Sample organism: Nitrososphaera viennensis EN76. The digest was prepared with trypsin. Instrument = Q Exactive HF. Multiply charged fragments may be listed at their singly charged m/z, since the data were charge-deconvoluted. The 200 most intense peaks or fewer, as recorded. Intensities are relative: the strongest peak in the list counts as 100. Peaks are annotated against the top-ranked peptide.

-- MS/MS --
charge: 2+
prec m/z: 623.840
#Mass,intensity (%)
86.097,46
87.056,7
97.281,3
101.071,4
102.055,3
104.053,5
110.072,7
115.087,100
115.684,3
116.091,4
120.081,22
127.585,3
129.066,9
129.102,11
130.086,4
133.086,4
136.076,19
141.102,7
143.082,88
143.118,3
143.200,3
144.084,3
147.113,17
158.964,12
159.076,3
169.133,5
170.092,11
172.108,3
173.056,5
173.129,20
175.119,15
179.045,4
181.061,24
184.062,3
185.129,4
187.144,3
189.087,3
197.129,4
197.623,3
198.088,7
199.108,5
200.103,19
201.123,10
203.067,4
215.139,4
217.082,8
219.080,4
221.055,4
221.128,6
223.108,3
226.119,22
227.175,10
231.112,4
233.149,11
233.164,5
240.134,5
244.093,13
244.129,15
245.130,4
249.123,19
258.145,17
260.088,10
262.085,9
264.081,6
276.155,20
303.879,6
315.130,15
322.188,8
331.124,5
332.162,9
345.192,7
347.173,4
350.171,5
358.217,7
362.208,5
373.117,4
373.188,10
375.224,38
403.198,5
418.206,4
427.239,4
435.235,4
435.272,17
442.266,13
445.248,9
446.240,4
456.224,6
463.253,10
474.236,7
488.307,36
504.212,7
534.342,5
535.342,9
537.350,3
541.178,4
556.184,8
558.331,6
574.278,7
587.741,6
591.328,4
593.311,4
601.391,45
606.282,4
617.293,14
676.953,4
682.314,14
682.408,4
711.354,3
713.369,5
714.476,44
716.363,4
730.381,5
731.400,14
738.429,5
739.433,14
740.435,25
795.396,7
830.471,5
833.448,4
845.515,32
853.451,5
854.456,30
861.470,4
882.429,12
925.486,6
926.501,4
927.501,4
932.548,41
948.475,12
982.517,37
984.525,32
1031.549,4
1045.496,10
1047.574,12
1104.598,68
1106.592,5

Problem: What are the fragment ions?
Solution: y1 = 147.113, y2 = 276.155, y3 = 375.224, y4 = 488.307, y5 = 601.391, y6 = 714.476, y7 = 845.515, y8 = 932.548, y9 = 1047.574, y10 = 1104.598, b2 = 143.082, b3 = 200.103, b4 = 315.130, y1-18 = 129.102, y1-17 = 130.086, y2-18 = 258.145, a2 = 115.087, a3 = 172.108, int(AG-28) = 101.071, int(AG) = 129.066, int(GD) = 173.056, int(DS) = 203.067, int(SM) = 219.080, int(LL) = 227.175, int(AGD) = 244.093, int(ML) = 245.130, int(GDS) = 260.088, int(AGDS) = 331.124, int(SML) = 332.162, int(MLL) = 358.217, int(SMLL) = 445.248, immonium L/I = 86.097, immonium E = 102.055, immonium M = 104.053, a2 isotope = 116.091, b2 isotope = 144.084

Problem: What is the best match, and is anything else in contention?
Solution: AAGDSMLLLVEK (confident, 99%)